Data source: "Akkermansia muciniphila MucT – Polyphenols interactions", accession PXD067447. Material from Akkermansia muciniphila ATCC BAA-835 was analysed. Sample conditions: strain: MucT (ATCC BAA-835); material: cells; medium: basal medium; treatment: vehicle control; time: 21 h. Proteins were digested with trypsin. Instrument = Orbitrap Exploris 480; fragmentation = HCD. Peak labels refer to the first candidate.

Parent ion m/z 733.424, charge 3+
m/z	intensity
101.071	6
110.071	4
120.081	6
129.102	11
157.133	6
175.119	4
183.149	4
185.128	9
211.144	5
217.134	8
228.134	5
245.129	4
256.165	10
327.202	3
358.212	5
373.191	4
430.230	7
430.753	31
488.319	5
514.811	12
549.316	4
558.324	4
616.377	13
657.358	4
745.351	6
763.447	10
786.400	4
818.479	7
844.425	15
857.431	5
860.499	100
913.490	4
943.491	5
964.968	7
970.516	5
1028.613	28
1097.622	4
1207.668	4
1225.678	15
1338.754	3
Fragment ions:
ion	m/z
y1 +R	175.119
y4 +LTV	488.319
y5 +Q	616.377
y6 +F	763.447
y7 +P	860.499
y7++	430.753
b2 +LA	185.128
b3 +A	256.165
b11	1097.622
b11++	549.316
b13 +AG	1225.678
b14 +I	1338.754
y3-NH3	358.212
b13-H2O	1207.668
a2	157.133
IP-CO internal	183.149
IP internal	211.144
PF-CO internal	217.134
PF internal	245.129
AALA internal	327.202
AEKT internal	430.230
Imm-Q	101.071
Imm-F	120.081
Possible peptides:
- LAALAEKTALDAGIPFQLTVR: highly likely, 90%
Molecular formula: C100H168N26O29 | Matched intensity: 67% | Neutral mass: 2197.250 Da | Order not fixed by the main ion series: L1-A2, L4-D11, A12-G13, L18-V20